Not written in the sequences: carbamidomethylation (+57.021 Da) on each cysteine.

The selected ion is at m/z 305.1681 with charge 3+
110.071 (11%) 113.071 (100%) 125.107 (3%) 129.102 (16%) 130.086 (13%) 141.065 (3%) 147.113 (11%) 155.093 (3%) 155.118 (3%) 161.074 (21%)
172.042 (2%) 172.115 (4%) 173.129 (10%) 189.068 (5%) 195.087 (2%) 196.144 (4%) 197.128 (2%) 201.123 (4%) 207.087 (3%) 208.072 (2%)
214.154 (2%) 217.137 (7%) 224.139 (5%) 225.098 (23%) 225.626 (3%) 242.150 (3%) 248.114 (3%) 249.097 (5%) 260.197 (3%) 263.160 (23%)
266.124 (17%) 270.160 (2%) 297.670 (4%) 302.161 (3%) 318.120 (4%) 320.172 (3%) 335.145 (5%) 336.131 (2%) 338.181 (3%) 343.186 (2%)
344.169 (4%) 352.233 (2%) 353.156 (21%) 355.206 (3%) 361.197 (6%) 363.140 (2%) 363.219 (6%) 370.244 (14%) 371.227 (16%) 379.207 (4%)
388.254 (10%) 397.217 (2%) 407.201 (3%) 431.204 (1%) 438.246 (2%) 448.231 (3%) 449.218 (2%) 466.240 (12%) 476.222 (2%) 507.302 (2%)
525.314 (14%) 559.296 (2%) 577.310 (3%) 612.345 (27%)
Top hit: GMLSHQLK
Match confidence: very high, 99%
Theoretical neutral mass: 912.4851 Da
Cleavages seen: 6 of 7
Protein: Proliferation-associated protein 2G4 (PA2G4, Q9UQ80)
Neutral mass: 912.482 Da
Assigned peaks:
110.071 (11%) [imm H] 113.071 (100%) [unassigned] 125.107 (3%) [unassigned] 129.102 (16%) [y1-18] 130.086 (13%) [y1-17] 141.065 (3%) [unassigned] 147.113 (11%) [y1] 155.093 (3%) [unassigned] 155.118 (3%) [unassigned] 161.074 (21%) [a2]
172.042 (2%) [unassigned] 172.115 (4%) [unassigned] 173.129 (10%) [unassigned] 189.068 (5%) [b2] 195.087 (2%) [unassigned] 196.144 (4%) [unassigned] 197.128 (2%) [unassigned] 201.123 (4%) [unassigned] 207.087 (3%) [unassigned] 208.072 (2%) [unassigned]
214.154 (2%) [unassigned] 217.137 (7%) [unassigned] 224.139 (5%) [unassigned] 225.098 (23%) [unassigned] 225.626 (3%) [unassigned] 242.150 (3%) [unassigned] 248.114 (3%) [unassigned] 249.097 (5%) [unassigned] 260.197 (3%) [y2] 263.160 (23%) [y4^2+]
266.124 (17%) [unassigned] 270.160 (2%) [unassigned] 297.670 (4%) [y5-18^2+] 302.161 (3%) [unassigned] 318.120 (4%) [unassigned] 320.172 (3%) [int. LSH-18] 335.145 (5%) [int. SHQ-18] 336.131 (2%) [unassigned] 338.181 (3%) [int. LSH] 343.186 (2%) [unassigned]
344.169 (4%) [unassigned] 352.233 (2%) [unassigned] 353.156 (21%) [int. SHQ] 355.206 (3%) [unassigned] 361.197 (6%) [unassigned] 363.140 (2%) [unassigned] 363.219 (6%) [y6^2+] 370.244 (14%) [y3-18] 371.227 (16%) [y3-17] 379.207 (4%) [int. HQL]
388.254 (10%) [y3] 397.217 (2%) [unassigned] 407.201 (3%) [unassigned] 431.204 (1%) [unassigned] 438.246 (2%) [unassigned] 448.231 (3%) [unassigned] 449.218 (2%) [unassigned] 466.240 (12%) [int. LSHQ] 476.222 (2%) [unassigned] 507.302 (2%) [y4-18]
525.314 (14%) [y4] 559.296 (2%) [unassigned] 577.310 (3%) [unassigned] 612.345 (27%) [y5]

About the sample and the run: Sample from Homo sapiens. The fragmentation method was HCD.